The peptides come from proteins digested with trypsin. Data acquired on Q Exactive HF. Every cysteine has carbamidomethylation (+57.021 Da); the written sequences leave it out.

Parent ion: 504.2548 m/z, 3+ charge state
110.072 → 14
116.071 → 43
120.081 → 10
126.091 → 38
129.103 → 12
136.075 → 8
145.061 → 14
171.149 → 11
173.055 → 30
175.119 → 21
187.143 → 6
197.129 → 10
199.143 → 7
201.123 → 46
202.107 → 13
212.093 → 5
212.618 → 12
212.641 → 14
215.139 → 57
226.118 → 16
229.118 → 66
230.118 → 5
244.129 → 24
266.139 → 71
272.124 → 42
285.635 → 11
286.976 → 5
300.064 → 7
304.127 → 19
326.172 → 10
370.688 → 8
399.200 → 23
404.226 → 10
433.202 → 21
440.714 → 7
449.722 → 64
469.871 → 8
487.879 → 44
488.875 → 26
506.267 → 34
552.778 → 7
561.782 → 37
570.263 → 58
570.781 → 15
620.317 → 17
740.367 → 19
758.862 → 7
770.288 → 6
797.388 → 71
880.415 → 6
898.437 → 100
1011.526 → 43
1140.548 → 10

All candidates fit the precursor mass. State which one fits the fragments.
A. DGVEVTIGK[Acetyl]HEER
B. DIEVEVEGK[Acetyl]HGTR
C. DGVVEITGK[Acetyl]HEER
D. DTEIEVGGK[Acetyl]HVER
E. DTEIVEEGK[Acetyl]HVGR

Final answer: C, DGVVEITGK[Acetyl]HEER.

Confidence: very strong
Annotation: 110.072 is Imm-H | 126.091 is Imm-K(ac)-NH3 | 145.061 is a2 | 171.149 is internal-VV-CO | 173.055 is b2 | 175.119 is y1 | 187.143 is internal-IT-CO | 197.129 is internal-IT-H2O | 199.143 is internal-VV | 201.123 is internal-VE-CO | 215.139 is internal-IT | 229.118 is internal-VE | 244.129 is a3 | 272.124 is b3 | 285.635 is y4++ | 370.688 is y5++ | 399.200 is y6++ | 433.202 is y3 | 440.714 is y7-H2O++ | 449.722 is y7++ | 506.267 is y8++ | 561.782 is y9-H2O++ | 570.263 is y4 | 570.781 is y9++ | 620.317 is y10++ | 740.367 is y5 | 797.388 is y6 | 898.437 is y7 | 1011.526 is y8